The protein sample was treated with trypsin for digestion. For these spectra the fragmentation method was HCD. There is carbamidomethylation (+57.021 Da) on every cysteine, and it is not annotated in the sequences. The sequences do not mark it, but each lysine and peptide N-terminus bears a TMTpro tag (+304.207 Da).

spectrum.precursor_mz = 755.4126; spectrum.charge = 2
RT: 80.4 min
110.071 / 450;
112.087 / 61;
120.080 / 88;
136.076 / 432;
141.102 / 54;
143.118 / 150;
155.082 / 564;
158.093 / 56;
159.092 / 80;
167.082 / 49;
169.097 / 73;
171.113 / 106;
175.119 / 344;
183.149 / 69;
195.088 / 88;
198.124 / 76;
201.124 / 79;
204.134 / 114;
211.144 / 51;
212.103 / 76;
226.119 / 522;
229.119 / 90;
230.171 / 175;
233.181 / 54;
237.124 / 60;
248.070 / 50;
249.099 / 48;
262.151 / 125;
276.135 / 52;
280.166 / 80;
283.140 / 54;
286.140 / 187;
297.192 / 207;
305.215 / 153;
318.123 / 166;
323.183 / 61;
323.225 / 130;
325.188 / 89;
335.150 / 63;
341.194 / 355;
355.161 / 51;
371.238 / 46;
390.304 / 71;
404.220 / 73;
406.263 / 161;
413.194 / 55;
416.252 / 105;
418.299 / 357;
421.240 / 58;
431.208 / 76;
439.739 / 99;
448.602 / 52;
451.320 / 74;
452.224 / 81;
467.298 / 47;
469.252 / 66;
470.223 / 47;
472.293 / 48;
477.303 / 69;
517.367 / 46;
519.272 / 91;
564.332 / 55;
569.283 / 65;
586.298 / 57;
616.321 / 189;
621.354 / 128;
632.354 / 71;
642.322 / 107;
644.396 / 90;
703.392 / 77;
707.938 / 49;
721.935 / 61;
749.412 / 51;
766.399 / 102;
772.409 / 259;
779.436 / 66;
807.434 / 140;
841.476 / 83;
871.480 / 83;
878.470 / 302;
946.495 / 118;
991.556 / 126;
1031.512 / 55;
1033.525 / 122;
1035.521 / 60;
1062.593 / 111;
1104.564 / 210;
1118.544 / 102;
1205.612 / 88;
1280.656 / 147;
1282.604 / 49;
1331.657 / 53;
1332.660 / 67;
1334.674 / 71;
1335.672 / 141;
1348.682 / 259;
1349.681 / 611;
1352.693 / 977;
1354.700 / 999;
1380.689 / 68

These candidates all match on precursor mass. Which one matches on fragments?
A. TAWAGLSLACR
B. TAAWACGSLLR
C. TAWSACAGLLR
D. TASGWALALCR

Candidate D, TASGWALALCR. Matching the b and y ions to the spectrum gives 8 for A, 5 for B, 5 for C and 16 for D.

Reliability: 99%
Marked peaks: 112.09: R-NH3 immonium; 158.09: y1-NH3; 159.09: W immonium; 175.12: y1; 305.22: tag ion; 318.12: y2-NH3; 335.15: y2; 406.26: b1; 431.21: y3-NH3; 477.30: b2; 519.27: y4; 564.33: b3; 621.35: b4; 632.35: y5; 703.39: y6; 779.44: a5; 807.43: b5; 878.47: b6; 946.50: y8; 991.56: b7; 1033.53: y9; 1062.59: b8; 1104.56: y10